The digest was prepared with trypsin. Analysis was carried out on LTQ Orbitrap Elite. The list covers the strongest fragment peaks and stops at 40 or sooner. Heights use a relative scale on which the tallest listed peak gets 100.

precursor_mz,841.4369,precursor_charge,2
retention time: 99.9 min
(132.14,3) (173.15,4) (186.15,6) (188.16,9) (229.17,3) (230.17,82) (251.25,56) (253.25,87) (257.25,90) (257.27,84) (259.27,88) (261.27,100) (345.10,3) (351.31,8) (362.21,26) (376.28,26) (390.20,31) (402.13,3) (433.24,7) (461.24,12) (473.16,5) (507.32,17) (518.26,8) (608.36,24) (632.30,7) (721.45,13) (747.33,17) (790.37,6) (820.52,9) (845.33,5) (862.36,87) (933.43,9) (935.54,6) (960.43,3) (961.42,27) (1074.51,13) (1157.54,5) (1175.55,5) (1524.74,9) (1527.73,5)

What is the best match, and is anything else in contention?
(+229.16)-C(+57.02)AGNDDVITMK(+229.16) [99%]

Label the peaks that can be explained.
230.17: intact tag
345.10: internal NDD
362.21: a1
376.28: y1
390.20: b1
402.13: internal GNDD
433.24: a2
461.24: b2
507.32: y2
518.26: b3
608.36: y3
632.30: b4
721.45: y4
747.33: b5
820.52: y5
845.33: b6-NH3
862.36: b6
933.43: a7
935.54: y6
961.42: b7
1074.51: b8
1157.54: b9-H2O
1175.55: b9

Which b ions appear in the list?
b1, b2, b3, b4, b5, b6, b7, b8 and b9.

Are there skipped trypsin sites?
No missed cleavages.

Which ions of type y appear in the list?
y1, y2, y3, y4, y5 and y6.